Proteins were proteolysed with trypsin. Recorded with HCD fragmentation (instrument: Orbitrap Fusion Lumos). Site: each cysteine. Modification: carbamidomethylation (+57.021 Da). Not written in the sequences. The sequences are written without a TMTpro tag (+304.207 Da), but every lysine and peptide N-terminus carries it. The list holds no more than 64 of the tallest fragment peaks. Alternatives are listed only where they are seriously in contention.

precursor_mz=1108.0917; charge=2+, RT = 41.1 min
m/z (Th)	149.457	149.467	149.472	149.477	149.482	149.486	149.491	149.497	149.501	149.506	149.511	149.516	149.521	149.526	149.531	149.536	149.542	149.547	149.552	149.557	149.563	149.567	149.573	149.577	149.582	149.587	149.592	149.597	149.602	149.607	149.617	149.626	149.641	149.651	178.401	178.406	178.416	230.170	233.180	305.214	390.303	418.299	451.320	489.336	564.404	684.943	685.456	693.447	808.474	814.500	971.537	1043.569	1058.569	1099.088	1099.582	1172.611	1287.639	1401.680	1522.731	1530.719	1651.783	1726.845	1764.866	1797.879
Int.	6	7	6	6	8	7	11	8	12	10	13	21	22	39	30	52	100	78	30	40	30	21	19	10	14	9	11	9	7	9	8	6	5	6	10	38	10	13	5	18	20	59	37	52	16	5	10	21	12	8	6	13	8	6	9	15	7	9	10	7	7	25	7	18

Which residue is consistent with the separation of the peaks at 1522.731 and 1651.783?
The interval measures 129.052 and matches glutamate (E), residue mass 129.043.

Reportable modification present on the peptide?
No, none to report.

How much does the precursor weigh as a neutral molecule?
2214.169 Da, which is the difference m/z − 1.00728 multiplied by 2.

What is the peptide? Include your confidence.
IAPVENDNSYDELK, probability 99%

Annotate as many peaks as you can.
b1	418.30
b2	489.34
y1	451.32
y12	1726.85
y3	693.45
a1	390.30
y13	1797.88
intact tag	305.21
y2	564.40
y7	1172.61
b7	1043.57
y4	808.47
b11	1522.73
b4	685.46
y9	1401.68
precursor-NH3++	1099.58
b5	814.50
y6	1058.57
b12	1651.78
y8	1287.64
y10	1530.72
b13	1764.87
precursor-H2O++	1099.09
y5	971.54

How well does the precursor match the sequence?
+1.0 ppm, based on a calculated m/z of 1108.0905.

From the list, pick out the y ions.
y1, y2, y3, y4, y5, y6, y7, y8, y9, y10, y12 and y13.